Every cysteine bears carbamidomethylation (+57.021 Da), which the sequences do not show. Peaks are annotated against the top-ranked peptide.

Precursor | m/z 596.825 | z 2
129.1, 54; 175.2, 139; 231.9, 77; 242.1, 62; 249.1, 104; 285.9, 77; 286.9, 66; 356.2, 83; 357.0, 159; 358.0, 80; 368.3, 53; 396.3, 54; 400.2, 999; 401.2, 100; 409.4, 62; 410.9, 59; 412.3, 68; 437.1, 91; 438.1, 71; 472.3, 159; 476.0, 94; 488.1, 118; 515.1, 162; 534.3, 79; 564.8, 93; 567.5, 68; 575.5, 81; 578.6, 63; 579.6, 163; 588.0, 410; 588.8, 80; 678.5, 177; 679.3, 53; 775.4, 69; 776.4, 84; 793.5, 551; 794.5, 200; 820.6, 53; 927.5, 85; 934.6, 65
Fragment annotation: 175.2: y1, 400.2: y3, 678.5: b6, 793.5: b7, 356.2: y6-H2O²⁺, 775.4: b7-H2O, 776.4: b7-NH3, 129.1: a1, 588.0: parent-H2O²⁺, 401.2: y3 M+1, 679.3: b6 M+1, 794.5: b7 M+1
Suggested sequence: RPLPVDDPQR - probable, 90%
Modified residues: none
Precursor neutral mass: 1191.635 Da
Residues the ladder does not order: R1-D6, P8-Q9

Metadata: organism=Methylorubrum extorquens PA1. The sample: strain: PA1; material: bacterial cells. Digest: trypsin. Precursors were fragmented using HCD; instrument: Orbitrap Fusion. Low-resolution MS/MS; allow 0.5 m/z on fragment masses.